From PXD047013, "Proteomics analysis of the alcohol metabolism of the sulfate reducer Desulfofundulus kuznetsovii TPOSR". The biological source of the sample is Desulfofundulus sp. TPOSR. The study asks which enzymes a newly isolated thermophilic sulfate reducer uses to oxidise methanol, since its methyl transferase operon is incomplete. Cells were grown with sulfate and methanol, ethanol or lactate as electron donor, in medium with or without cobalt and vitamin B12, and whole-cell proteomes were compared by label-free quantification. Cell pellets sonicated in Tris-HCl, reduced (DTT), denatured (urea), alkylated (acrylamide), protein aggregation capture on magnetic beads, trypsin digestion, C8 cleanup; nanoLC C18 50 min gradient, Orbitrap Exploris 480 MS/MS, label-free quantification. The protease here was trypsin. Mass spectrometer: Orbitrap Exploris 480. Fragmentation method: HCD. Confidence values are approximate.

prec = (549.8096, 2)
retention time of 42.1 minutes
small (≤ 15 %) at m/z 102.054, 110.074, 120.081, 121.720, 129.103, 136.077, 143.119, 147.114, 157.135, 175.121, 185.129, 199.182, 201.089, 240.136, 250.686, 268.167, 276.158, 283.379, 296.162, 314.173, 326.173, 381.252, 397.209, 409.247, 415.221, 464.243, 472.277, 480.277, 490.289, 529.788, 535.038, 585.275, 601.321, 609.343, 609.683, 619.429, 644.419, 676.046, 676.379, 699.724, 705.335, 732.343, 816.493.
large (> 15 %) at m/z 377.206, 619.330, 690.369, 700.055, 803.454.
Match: [-17.0265]-QAILAELTEK
Posterior probability: 99%
Mods: cyclisation to pyroglutamate on the N-terminus; Formula: C49H83N11O17; Monoisotopic mass: 1097.5968 Da; Mass error: +7.1 ppm; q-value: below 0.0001; Order not shown by the fragments: Q1-I3
Ion assignments: 147.114 y1, 276.158 y2, 377.206 y3, 490.289 y4, 619.330 y5, 690.369 y6, 803.454 y7, 296.162 b3, 409.247 b4, 129.103 y1-H2O, 472.277 y4-H2O, 601.321 y5-H2O, 268.167 a3, 381.252 a4, 157.135 int AI-CO, 185.129 int AI, 201.089 int AE, 314.173 int LAE, 415.221 int AELT, 102.054 imm(E)